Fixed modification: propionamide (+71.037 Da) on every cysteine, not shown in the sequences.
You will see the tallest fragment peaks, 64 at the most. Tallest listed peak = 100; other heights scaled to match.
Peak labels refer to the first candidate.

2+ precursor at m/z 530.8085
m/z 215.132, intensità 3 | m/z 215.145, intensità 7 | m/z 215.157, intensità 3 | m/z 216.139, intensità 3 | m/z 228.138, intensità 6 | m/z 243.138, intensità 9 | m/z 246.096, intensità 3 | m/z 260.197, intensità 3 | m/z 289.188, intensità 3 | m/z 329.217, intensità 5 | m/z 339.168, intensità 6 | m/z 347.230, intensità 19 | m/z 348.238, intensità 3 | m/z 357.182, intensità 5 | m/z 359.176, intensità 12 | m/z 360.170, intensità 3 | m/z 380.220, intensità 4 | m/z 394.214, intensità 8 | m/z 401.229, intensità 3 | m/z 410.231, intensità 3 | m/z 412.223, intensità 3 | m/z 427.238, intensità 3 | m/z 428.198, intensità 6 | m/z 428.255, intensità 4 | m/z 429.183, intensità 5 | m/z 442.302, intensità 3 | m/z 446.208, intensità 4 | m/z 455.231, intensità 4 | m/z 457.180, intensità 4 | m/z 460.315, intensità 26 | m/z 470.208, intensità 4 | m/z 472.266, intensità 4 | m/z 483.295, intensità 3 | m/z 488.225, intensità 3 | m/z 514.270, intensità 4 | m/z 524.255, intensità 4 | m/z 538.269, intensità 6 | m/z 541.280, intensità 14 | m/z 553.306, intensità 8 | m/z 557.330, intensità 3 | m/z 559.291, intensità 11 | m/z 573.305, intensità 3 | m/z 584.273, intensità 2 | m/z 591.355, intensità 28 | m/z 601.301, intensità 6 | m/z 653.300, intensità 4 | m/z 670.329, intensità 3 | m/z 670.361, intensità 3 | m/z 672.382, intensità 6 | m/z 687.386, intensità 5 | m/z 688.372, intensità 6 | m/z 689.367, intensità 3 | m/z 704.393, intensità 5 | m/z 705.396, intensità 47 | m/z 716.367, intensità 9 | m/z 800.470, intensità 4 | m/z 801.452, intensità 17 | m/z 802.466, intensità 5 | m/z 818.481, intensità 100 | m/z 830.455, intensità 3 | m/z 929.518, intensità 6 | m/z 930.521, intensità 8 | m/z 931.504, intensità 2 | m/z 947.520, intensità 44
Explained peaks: y2 = 260.197, y3 = 347.230, y4 = 460.315, y5 = 591.355, y6 = 705.396, y7 = 818.481, y8 = 947.520, b5 = 601.301, y3-H2O = 329.217, y4-H2O = 442.302, y6-H2O = 687.386, y6-NH3 = 688.372, y7-H2O = 800.470, y7-NH3 = 801.452, y7-NH3++ = 401.229, y8-H2O = 929.518, b5-NH3 = 584.273, a5 = 573.305, internal LNM = 359.176, internal NMLS = 446.208
Rank 1: LELNMLSLK [99%]
Modifications: none
Error: +2.5 ppm
Intensity explained: 62%
Bond coverage: 7 of 8
Protein match: Phosphoserine aminotransferase (PSAT1, Q9Y617)
Organism: Homo sapiens
Neutral mass: 1059.602 Da
Cleavage: one end was not made by the enzyme
Order taken from the database: L8-K9

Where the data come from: Sample origin: Homo sapiens. Experimental condition: material: cerebral cortex; clinical group: chronic traumatic encephalopathy; extract: sarkosyl-insoluble fraction. Cleaved with trypsin. Source instrument: timsTOF Pro.